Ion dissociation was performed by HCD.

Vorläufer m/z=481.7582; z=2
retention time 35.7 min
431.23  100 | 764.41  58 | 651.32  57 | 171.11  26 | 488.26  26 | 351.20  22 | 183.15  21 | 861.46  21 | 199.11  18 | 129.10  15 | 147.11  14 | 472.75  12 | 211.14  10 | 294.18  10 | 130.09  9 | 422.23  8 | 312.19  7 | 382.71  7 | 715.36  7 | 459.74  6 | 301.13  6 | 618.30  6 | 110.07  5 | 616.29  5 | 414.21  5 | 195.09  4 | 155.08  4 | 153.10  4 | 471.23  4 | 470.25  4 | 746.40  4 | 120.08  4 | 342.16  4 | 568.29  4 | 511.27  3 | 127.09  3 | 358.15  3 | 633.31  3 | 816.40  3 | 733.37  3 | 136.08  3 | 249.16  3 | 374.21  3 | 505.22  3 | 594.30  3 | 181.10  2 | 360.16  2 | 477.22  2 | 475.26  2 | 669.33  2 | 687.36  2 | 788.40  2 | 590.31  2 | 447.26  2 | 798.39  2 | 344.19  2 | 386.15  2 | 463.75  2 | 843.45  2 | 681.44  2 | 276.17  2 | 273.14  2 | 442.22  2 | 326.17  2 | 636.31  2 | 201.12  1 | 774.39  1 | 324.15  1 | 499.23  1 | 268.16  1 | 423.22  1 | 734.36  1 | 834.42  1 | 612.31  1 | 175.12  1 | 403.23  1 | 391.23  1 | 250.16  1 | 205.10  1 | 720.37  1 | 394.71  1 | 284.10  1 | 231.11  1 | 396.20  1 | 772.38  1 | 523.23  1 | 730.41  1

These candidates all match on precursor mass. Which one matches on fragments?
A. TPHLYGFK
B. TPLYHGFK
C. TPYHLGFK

(B)
Matches among the b and y ions: 11 for A, 16 for B and 12 for C.

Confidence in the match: 0.99
Fragment annotation: 431.23 = y7^2, 764.41 = y6, 651.32 = y5, 171.11 = a2, 488.26 = y4, 351.20 = y3, 183.15 = int PL-CO, 861.46 = y7, 199.11 = b2, 129.10 = y1-H2O, 147.11 = y1, 472.75 = precursor-H2O^2, 211.14 = int PL, 294.18 = y2, 130.09 = y1-NH3, 312.19 = b3, 382.71 = y6^2, 715.36 = int PLYHGF, 301.13 = int YH, 110.07 = imm. H, 414.21 = int LYH, 195.09 = int HG, 471.23 = y4-NH3, 470.25 = y4-H2O, 120.08 = imm. F, 342.16 = int HGF, 568.29 = int PLYHG, 511.27 = int PLYH, 358.15 = int YHG, 816.40 = b7, 136.08 = imm. Y, 374.21 = int PLY, 505.22 = int YHGF, 594.30 = b5-H2O, 181.10 = b2-H2O, 475.26 = b4, 669.33 = b6, 788.40 = a7, 447.26 = a4, 798.39 = b7-H2O, 276.17 = y2-H2O, 273.14 = int YH-CO, 326.17 = y5^2, 612.31 = b5